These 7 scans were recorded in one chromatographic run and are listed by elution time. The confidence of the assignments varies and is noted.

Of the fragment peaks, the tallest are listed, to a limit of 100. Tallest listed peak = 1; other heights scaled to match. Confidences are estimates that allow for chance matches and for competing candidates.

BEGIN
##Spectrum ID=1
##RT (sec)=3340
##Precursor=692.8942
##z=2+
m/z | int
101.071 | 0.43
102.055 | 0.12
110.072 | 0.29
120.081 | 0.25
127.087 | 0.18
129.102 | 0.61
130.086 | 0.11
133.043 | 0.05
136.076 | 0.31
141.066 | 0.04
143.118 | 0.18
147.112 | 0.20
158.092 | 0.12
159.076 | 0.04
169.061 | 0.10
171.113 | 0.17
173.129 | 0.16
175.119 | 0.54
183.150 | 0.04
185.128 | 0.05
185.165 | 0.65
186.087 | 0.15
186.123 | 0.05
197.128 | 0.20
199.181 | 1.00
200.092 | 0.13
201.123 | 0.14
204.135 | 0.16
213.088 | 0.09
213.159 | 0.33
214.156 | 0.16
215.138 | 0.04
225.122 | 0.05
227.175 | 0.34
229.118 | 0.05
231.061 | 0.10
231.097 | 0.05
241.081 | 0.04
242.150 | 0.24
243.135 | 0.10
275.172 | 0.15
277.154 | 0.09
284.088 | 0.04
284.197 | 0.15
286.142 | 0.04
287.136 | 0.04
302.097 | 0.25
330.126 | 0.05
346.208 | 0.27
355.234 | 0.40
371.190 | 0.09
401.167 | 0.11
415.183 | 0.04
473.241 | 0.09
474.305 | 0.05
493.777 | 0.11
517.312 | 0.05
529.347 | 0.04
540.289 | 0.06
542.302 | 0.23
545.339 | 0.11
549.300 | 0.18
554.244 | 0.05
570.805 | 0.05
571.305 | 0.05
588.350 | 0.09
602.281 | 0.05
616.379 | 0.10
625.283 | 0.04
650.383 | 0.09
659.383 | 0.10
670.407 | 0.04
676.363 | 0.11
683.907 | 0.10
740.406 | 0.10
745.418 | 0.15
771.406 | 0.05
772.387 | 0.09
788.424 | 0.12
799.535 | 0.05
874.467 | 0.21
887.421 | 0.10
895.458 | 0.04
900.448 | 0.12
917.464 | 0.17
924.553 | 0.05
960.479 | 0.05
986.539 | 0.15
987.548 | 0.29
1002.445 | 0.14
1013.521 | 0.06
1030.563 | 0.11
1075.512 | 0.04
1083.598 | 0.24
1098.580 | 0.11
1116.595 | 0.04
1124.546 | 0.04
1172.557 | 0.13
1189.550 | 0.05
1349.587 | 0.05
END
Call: LIQLEEAAK[Carbamyl]AAGK (prob. 0.85)
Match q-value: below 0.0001
Measured neutral mass: 1383.774 Da
What each peak is:
ion	m/z
a2	199.181
y1-H2O	129.102
imm Q	101.071
b3	355.234
b2	227.175
y4	346.208
y1	147.112
y9	917.464
y2	204.135
y3	275.172
y8	788.424
imm E	102.055
y9-NH3	900.448
internal-EEAA	401.167
y1-NH3	130.086
y10	1030.563
y7	659.383
internal-QLE	371.190
y6	588.350
y10-NH3	1013.521
y8-NH3	771.406
y2-H2O	186.123
y5	517.312
y11-NH3 2+	571.305
y11-H2O 2+	570.805

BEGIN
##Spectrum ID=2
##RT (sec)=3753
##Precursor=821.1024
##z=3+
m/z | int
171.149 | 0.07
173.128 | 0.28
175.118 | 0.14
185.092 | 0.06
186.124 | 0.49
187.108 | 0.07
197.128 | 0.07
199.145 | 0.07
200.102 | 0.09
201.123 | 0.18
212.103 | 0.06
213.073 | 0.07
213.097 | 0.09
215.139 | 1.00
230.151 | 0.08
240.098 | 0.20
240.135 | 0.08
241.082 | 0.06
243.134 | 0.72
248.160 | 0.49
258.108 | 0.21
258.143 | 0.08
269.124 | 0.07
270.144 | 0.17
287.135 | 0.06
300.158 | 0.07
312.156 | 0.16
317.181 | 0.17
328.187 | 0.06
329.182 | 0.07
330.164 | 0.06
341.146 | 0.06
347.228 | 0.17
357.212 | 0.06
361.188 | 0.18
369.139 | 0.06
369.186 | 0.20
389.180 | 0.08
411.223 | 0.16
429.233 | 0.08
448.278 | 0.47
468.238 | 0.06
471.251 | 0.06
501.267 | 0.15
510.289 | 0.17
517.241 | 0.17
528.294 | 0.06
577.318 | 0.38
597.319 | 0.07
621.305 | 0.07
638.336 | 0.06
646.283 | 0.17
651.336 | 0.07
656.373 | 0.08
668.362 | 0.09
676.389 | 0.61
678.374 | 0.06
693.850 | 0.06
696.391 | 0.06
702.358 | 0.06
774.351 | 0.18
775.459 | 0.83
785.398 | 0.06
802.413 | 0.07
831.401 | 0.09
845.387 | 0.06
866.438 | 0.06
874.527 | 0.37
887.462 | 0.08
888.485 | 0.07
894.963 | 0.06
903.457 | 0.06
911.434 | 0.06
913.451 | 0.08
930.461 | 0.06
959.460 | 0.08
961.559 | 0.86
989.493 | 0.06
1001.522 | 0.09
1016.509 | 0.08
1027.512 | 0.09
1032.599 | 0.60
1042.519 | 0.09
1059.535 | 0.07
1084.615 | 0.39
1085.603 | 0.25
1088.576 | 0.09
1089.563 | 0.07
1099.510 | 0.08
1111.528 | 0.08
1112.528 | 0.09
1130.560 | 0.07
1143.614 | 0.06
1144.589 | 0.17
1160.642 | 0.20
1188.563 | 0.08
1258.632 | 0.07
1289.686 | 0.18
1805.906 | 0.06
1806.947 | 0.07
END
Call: IEGK[Carbamyl]GKPSGFQEQASVVVETVTK (prob. 0.65); or IEGKGK[Carbamyl]PSGFQEQASVVVETVTK (prob. 0.20)
Measured neutral mass: 2460.285 Da
What each peak is for the first candidate:
ion	m/z
a2	215.139
y9	961.559
y7	775.459
b2	243.134
y6	676.389
y10	1032.599
internal-GK	186.124
y2	248.160
y4	448.278
y5	577.318
y8	874.527
internal-TV-CO	173.128
internal-QE	258.108
internal-QE-H2O	240.098
y11	1160.642
y12	1289.686
internal-TV	201.123
y3	347.228
internal-PSGFQE	646.283
internal-PSGFQ	517.241
internal-VET-H2O	312.156
b10-NH3	1027.512
internal-QA	200.102
internal-ASV	258.143
internal-PSGF	389.180
internal-VVET	429.233
y2-H2O	230.151
internal-ASV-H2O	240.135
b6	656.373
b3	300.158
internal-SV	187.108
internal-VV-CO	171.149
b12 2+	651.336
internal-QAS-H2O	269.124
internal-VV	199.145
y15-H2O 2+	802.413
internal-ASVV	357.212
y17-NH3 2+	894.963
y11-NH3	1143.614
internal-VET	330.164
internal-QAS	287.135
y17	1805.906
y17 2+	903.457
b4	471.251
internal-PS	185.092
internal-VVE	328.187
b15-H2O 2+	785.398

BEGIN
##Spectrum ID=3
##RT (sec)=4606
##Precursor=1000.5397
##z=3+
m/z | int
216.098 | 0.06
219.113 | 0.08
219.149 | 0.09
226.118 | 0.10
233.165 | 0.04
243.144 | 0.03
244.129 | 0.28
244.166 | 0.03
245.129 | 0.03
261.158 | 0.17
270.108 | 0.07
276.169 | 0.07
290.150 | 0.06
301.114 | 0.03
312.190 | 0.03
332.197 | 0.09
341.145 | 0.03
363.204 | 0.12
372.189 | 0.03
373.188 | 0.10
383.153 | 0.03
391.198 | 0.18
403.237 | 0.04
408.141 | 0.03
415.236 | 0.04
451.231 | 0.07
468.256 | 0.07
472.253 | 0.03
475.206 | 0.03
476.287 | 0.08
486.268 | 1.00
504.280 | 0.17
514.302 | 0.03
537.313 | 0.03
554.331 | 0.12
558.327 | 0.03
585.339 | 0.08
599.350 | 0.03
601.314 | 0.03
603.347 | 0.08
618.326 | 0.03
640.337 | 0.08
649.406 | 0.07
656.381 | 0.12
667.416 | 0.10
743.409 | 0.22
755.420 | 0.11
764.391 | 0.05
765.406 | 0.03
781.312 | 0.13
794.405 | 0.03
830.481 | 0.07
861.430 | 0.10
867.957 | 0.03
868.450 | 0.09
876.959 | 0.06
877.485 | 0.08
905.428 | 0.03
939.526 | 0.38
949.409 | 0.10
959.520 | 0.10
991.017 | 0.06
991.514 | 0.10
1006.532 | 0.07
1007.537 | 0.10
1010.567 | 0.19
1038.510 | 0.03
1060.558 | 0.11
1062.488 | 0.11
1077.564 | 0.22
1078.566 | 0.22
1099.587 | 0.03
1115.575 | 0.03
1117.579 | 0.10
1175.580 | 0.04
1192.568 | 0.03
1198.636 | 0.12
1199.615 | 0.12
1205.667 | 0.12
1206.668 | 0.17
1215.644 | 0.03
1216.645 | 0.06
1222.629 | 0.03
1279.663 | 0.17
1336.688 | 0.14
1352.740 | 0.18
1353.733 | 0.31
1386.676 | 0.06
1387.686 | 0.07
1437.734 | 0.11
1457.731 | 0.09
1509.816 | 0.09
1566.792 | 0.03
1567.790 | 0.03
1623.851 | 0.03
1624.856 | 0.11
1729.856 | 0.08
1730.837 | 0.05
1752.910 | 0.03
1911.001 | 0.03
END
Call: TAAFLVPTLNKLYETGPGDAPVSGLPQGGK selected as M+1 (prob. 0.99)
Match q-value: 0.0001
Measured neutral mass: 2998.597 Da (M+1 peak)
What each peak is:
ion	m/z
y5	486.268
y10	939.526
b3	244.129
y8	743.409
y11	1010.567
b4	391.198
b5	504.280
y3	261.158
y14	1279.663
y15	1336.688
y8-H2O 2+	363.204
y7	656.381
y24 2+	1198.636
internal-PTLNK	554.331
y16	1437.734
b4-H2O	373.188
b3-H2O	226.118
internal-PTLNKL	667.416
internal-AFL	332.197
a5	476.287
internal-AF	219.113
b6	603.347
b6-H2O	585.339
y14 2+	640.337
y18	1729.856
internal-PGD	270.108
internal-AAF	290.150
internal-AAFL	403.237
y4-NH3	372.189
y17 M+1	1567.790
y6	599.350
internal-PGDA	341.145
internal-PTL	312.190
y22 2+	1099.587
y17	1566.792
y3-H2O	243.144

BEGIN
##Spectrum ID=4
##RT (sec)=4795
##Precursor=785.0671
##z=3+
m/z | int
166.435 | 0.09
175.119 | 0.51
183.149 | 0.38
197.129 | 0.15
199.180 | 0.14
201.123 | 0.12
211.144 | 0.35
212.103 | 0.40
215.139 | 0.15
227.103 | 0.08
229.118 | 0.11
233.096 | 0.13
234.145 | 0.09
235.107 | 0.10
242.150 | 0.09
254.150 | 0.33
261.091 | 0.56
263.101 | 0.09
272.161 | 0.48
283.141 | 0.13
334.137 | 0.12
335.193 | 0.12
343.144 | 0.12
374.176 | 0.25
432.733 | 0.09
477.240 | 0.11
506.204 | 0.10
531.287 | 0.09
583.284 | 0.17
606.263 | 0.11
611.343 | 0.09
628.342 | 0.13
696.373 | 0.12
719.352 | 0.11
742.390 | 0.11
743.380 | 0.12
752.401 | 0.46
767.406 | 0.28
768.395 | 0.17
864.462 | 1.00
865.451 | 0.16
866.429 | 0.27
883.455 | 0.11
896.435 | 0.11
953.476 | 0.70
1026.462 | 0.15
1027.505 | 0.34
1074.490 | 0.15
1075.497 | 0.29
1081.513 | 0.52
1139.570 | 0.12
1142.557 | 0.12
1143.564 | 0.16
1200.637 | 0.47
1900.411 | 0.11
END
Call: GTLLIGDGDPLSADYPAISSAYR selected as M+1 (prob. 0.90)
Measured neutral mass: 2352.179 Da (M+1 peak)
What each peak is:
ion	m/z
y8	864.462
y1	175.119
b3	272.161
b3-H2O	254.150
y7	767.406
y5	583.284
y10 M+1	1143.564
y5-H2O 2+	283.141
y22-NH3 2+	1139.570
y6	696.373
y10	1142.557
y8 2+	432.733

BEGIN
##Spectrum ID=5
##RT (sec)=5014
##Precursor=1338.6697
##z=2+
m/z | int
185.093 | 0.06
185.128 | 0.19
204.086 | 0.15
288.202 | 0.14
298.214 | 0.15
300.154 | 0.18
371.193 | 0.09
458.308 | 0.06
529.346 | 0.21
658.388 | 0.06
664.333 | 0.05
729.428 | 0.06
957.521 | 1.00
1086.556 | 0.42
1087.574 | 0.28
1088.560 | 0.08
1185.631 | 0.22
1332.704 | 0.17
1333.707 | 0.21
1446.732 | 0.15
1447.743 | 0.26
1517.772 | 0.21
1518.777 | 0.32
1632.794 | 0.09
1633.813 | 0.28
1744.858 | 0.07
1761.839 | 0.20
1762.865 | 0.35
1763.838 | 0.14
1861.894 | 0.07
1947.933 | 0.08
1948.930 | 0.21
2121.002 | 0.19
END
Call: LALADAGDSVEDANFVEPMAEAGLLR selected as M+2 (prob. 0.90)
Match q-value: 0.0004
Measured neutral mass: 2675.325 Da (M+2 peak)
What each peak is:
ion	m/z
y9	957.521
y10	1086.556
y14 M+1	1518.777
y13 M+1	1447.743
y11	1185.631
y5	529.346
y14	1517.772
y18 M+1	1948.930
y12 M+1	1333.707
y16	1761.839
b2	185.128
internal-LAD	300.154
y12	1332.704
y13	1446.732
b3	298.214
y2	288.202
y15	1632.794
internal-ALAD	371.193
y18	1947.933
y4	458.308
y7	729.428
y6	658.388

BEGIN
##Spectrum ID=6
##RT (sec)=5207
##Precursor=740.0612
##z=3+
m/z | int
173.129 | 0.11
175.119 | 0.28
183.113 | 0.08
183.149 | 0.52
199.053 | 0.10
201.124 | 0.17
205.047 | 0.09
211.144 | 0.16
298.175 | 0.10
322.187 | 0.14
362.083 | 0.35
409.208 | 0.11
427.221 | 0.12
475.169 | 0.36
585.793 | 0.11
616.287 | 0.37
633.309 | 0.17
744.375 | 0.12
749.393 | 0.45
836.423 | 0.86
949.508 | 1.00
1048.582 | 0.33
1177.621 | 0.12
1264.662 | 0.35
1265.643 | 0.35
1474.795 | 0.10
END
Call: M[Oxidation]ME[Dehydrated]LLKPLSEVISGIQEFR (prob. 0.50); or MM[Oxidation]E[Dehydrated]LLKPLSEVISGIQEFR (prob. 0.30)
Measured neutral mass: 2217.162 Da
What each peak is for the first candidate:
ion	m/z
y8	949.508
y7	836.423
internal-PL-CO	183.149
y6	749.393
b5	616.287
y11	1264.662
y9	1048.582
y1	175.119
internal-LS	201.124
internal-PL	211.144
y2	322.187
y10	1177.621
b6	744.375
internal-PLSE	427.221
internal-LS-CO	173.129
b10 2+	585.793
y13	1474.795
internal-PLS	298.175
internal-LS-H2O	183.113

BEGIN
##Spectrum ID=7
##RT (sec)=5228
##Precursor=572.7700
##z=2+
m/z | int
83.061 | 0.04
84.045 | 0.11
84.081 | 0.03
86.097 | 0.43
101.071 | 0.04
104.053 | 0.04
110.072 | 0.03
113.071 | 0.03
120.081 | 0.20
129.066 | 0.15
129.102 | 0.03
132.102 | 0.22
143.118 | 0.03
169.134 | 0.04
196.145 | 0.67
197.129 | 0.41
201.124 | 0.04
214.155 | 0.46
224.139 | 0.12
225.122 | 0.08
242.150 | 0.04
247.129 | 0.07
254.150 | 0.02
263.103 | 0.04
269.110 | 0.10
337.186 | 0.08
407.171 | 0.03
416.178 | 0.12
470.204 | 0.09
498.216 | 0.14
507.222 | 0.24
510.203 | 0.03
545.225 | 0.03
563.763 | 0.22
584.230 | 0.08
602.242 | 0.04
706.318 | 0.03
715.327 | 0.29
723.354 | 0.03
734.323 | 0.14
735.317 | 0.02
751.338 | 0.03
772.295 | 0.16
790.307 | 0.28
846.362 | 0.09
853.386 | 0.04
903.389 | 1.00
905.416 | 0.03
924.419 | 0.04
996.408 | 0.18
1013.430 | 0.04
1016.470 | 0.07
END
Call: QIGMGLEFDL plus a sodium ion in place of a proton (+21.982 Da), site not determined (prob. 0.90)
Measured neutral mass: 1143.525 Da
What each peak is:
ion	m/z
y8	903.389
a2	214.155
imm L/I	86.097
y6	715.327
y1	132.102
parent-H2O 2+	563.763
imm F	120.081
b9-NH3	996.408
b2-H2O	224.139
y3	416.178
imm E-H2O	84.045
y2	269.110
y7	846.362
b5-NH3	470.204
b2-NH3	225.122
y9	1016.470
b2	242.150
a1	101.071
b9	1013.430
imm M	104.053
y4	545.225

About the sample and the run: Sample source (organism): Dreissena polymorpha. Digest: trypsin. The instrument in this experiment was Q Exactive HF.